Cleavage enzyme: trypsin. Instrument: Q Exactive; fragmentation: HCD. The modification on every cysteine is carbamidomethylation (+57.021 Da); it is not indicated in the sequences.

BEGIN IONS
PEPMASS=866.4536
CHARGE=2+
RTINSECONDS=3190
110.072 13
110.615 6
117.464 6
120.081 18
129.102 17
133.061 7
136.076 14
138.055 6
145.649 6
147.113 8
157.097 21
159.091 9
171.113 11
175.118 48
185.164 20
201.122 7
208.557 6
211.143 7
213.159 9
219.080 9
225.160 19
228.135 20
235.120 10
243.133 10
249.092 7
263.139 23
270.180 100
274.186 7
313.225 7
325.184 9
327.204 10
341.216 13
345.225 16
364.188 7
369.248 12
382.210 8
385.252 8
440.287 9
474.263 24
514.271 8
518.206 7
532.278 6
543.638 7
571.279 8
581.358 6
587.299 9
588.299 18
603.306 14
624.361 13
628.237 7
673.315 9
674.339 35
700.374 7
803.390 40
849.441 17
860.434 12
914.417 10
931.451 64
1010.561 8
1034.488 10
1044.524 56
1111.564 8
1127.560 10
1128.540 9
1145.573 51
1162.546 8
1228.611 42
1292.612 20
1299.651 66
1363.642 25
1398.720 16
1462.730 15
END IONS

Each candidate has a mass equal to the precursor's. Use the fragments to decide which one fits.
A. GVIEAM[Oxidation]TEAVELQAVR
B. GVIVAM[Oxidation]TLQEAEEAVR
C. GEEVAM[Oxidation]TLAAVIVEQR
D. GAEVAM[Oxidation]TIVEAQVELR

B

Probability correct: 99%
Fragment ions: {"175.118": "y1", "274.186": "y2", "345.225": "y3", "474.263": "y4", "603.306": "y5", "674.339": "y6", "803.390": "y7", "931.451": "y8", "1044.524": "y9", "1145.573": "y10", "1292.612": "y11", "1363.642": "y12", "1462.730": "y13", "157.097": "b2", "270.180": "b3", "369.248": "b4", "440.287": "b5", "914.417": "y8-NH3", "1127.560": "y10-H2O", "1128.540": "y10-NH3", "1228.611": "y11-CH4SO", "1299.651": "y12-CH4SO", "673.315": "y12-H2O++", "1398.720": "y13-CH4SO", "1111.564": "b11-H2O", "129.102": "a2", "171.113": "internal-VA", "185.164": "internal-VI-CO", "213.159": "internal-VI", "219.080": "internal-AM[Oxidation]", "249.092": "internal-M[Oxidation]T"}